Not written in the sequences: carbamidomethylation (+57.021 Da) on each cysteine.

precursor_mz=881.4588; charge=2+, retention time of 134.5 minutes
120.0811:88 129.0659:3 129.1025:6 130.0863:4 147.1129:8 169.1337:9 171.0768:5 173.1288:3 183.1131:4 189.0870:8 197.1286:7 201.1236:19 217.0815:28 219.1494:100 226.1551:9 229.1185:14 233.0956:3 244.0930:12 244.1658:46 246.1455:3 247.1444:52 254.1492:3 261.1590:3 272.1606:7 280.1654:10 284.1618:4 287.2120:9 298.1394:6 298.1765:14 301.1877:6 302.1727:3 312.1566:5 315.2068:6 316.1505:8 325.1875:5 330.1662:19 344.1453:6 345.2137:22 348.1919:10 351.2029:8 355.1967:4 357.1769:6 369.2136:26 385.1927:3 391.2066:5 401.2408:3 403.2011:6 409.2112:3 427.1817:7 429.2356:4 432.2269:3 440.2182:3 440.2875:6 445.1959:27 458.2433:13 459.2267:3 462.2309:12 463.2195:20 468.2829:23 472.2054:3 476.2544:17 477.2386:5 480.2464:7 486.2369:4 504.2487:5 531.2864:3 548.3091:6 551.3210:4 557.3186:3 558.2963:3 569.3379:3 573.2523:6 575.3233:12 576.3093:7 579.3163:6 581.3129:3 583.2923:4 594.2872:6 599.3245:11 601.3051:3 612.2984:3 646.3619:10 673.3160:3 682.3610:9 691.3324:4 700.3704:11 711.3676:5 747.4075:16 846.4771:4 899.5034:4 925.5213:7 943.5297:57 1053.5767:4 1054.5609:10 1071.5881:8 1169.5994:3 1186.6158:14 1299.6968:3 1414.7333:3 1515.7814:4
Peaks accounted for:
imm(F)	120.0811
y(1)-18	129.1025
y(1)-17	130.0863
y(1)	147.1129
internal-PV-28	169.1337
internal-VT-28	173.1288
internal-VT-18	183.1131
internal-TD-28	189.0870
internal-PV	197.1286
internal-VT	201.1236
internal-TD	217.0815
a(2)	219.1494
y(2)-18	226.1551
internal-DL	229.1185
internal-MT	233.0956
internal-DQ	244.0930
y(2)	244.1658
b(2)	247.1444
internal-VTA-18	254.1492
internal-VTA	272.1606
internal-PVT-18	280.1654
internal-VTD-18	298.1394
internal-PVT	298.1765
internal-TDL-18	312.1566
internal-VTD	316.1505
internal-QPV	325.1875
internal-TDL	330.1662
internal-DLD	344.1453
y(3)	345.2137
b(3)	348.1919
internal-LDQ	357.1769
internal-PVTA	369.2136
internal-TAVM	403.2011
internal-VTDL	429.2356
internal-DQPV	440.2182
internal-TDLD	445.1959
y(4)-18	458.2433
y(4)-17	459.2267
b(4)	463.2195
internal-PVTAV	468.2829
internal-DLDQ	472.2054
y(4)	476.2544
a(5)	548.3091
b(5)-18	558.2963
y(5)	575.3233
b(5)	576.3093
internal-PVTAVM	599.3245
y(6)	646.3619
b(6)-18	673.3160
b(6)	691.3324
y(7)	747.4075
y(8)	846.4771
y(9)-18	925.5213
y(9)	943.5297
y(10)-18	1053.5767
y(10)-17	1054.5609
y(10)	1071.5881
y(11)	1186.6158
y(12)	1299.6968
y(13)	1414.7333
y(14)	1515.7814
Potential peptides: {"FVTDLDQPVTAVMTPK": "99%"}
Elemental formula: C79H128N18O25S; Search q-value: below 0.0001; From protein: Inosine-5'-monophosphate dehydrogenase (guaB, B4EY60); Location: 141-156; Protein's organism: Proteus mirabilis; Precursor neutral mass: 1760.903 Da

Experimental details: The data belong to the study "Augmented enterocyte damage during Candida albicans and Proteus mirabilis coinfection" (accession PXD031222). Species listed for the study: Candida albicans and Proteus mirabilis HI4320. Protease used: trypsin. The instrument was Q Exactive HF.